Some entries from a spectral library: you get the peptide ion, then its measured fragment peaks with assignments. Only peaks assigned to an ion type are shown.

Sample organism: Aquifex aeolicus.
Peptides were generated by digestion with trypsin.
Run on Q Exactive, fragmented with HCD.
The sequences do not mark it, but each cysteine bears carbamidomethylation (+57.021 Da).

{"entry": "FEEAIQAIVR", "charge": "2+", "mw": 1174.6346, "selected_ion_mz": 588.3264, "x": [175.119, 249.123, 277.119, 406.158, 458.309, 477.199, 569.338, 586.367, 699.450, 770.491, 899.530, 1028.579], "ab": [201, 908, 374, 214, 233, 198, 140, 579, 453, 426, 999, 195], "assignment": ["y1", "a2", "b2", "b3", "y4", "b4", "y5-NH3", "y5", "y6", "y7", "y8", "y9"]}
Chance of being right: 99%

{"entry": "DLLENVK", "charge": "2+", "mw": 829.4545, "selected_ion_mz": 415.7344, "x": [201.123, 229.118, 246.181, 343.199, 357.176, 360.226, 471.253, 489.264, 602.350], "ab": [999, 137, 77, 46, 174, 84, 67, 184, 578], "assignment": ["a2", "b2", "y2", "y3-NH3", "int(LEN)", "y3", "b4", "y4", "y5"]}
Chance of being right: 90%